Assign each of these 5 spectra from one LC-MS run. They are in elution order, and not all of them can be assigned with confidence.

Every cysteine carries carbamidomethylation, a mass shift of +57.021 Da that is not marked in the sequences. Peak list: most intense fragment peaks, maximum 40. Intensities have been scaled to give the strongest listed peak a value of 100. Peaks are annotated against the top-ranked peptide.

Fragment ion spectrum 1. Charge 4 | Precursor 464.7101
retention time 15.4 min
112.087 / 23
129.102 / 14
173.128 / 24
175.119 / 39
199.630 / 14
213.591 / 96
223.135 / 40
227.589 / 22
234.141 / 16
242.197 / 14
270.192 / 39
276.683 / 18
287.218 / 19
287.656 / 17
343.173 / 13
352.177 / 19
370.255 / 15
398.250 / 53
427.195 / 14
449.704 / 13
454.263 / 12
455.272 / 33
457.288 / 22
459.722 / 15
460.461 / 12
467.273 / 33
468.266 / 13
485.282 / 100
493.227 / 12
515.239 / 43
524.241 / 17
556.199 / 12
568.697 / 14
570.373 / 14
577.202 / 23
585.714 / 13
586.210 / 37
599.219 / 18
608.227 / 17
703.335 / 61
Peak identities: no assignments
Candidate: unassigned

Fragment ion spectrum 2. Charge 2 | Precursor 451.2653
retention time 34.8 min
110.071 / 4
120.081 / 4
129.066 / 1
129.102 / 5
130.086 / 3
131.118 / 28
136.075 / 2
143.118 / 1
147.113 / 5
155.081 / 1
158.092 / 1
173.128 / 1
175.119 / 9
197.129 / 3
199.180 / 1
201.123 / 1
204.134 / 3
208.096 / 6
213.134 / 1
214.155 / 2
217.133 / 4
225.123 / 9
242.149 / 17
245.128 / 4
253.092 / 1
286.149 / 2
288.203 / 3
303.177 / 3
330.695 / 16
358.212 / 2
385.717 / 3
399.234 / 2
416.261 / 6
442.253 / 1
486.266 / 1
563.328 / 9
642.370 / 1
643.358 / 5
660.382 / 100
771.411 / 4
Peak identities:
120.081 imm(F)
158.092 y1-NH3
175.119 y1
214.155 a2
217.133 int PF-CO
225.123 b2-NH3
242.149 b2
245.128 int PF
286.149 y2-NH3
303.177 y2
330.695 y5²⁺
358.212 int PFL
399.234 y3-NH3
416.261 y3
486.266 b4
563.328 y4
643.358 y5-NH3
660.382 y5
771.411 y6-NH3
Candidate: LQPFLQR 0.90
Monoisotopic mass: 900.5181 Da | Mass error: -2.3 ppm | Explained intensity: 72%

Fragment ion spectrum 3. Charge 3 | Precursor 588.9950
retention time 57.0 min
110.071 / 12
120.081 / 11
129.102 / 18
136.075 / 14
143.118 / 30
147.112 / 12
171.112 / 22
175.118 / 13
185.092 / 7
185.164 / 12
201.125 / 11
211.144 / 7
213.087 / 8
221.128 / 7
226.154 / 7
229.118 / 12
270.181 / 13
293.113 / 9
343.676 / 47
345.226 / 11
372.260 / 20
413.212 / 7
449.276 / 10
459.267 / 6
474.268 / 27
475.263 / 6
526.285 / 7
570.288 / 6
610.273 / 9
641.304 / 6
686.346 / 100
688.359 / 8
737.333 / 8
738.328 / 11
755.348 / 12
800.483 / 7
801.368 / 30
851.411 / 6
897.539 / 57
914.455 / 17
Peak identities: no assignments
Candidate: not identified

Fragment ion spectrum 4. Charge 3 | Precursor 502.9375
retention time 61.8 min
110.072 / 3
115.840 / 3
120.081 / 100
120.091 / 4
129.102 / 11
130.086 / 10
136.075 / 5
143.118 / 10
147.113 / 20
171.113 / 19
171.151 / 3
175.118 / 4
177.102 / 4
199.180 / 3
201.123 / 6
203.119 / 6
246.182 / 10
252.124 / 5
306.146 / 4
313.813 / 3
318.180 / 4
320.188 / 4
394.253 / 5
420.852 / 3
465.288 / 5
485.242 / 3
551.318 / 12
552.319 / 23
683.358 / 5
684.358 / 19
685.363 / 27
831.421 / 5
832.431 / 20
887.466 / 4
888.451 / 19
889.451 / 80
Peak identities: no assignments
Candidate: unidentified

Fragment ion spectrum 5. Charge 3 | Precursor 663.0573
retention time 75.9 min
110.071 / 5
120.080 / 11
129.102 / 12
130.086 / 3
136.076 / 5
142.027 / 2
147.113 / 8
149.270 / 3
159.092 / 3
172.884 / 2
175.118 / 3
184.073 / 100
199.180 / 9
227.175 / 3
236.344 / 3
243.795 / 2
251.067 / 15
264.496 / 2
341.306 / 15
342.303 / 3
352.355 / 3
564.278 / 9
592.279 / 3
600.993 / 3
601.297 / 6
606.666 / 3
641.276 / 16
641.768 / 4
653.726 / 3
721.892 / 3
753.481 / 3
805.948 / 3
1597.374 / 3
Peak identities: no assignments
Candidate: not identified

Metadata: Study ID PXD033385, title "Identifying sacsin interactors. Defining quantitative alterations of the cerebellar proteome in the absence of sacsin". Organisms in this study: Homo sapiens and Mus musculus. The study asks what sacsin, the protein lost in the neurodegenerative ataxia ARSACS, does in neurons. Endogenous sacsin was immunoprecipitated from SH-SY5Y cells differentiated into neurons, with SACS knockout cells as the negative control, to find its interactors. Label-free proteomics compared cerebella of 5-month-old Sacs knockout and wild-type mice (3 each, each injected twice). Proteolysis was carried out with trypsin. These are HCD spectra.